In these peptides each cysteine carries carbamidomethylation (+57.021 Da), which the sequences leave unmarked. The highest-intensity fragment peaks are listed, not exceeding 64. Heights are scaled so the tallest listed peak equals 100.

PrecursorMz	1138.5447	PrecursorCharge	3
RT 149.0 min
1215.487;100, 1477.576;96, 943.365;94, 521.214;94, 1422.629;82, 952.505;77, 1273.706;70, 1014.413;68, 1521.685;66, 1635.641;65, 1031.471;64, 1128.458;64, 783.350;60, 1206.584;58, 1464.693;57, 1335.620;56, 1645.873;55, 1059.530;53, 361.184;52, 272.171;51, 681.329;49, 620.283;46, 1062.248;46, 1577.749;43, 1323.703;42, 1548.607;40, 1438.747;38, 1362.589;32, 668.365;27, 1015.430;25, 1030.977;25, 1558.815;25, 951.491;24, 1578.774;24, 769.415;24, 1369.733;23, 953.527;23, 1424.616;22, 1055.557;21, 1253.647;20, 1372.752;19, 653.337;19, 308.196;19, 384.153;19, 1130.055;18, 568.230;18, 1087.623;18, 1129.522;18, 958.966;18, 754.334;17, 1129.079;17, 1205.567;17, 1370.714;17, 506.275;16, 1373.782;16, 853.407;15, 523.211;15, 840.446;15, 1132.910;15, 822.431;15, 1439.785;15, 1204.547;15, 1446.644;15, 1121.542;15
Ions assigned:
- 361.184: y3
- 521.214: y4
- 620.283: y5
- 668.365: b7
- 769.415: b8
- 783.350: y6
- 822.431: b9-18
- 840.446: b9
- 943.365: y7
- 953.527: b10
- 1014.413: y8
- 1015.430: y18-18^2
- 1128.458: y9
- 1215.487: y10
- 1477.576: y12
- 1548.607: y13
- 1635.641: y14
Assignment: GVEPTALTALTQAINGLQSADFSNACYVCGER (90%)
Elemental formula: C144H229N41O51S2 | Calculated monoisotopic mass: 3412.6028 Da | Precursor mass error: +2.8 ppm | Share of listed intensity explained: 38% | Measured neutral mass: 3412.612 Da

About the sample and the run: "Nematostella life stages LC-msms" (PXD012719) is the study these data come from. Sample species: Nematostella vectensis. Enzymatic digestion was performed using trypsin. Fragmentation: HCD; instrument: Q Exactive.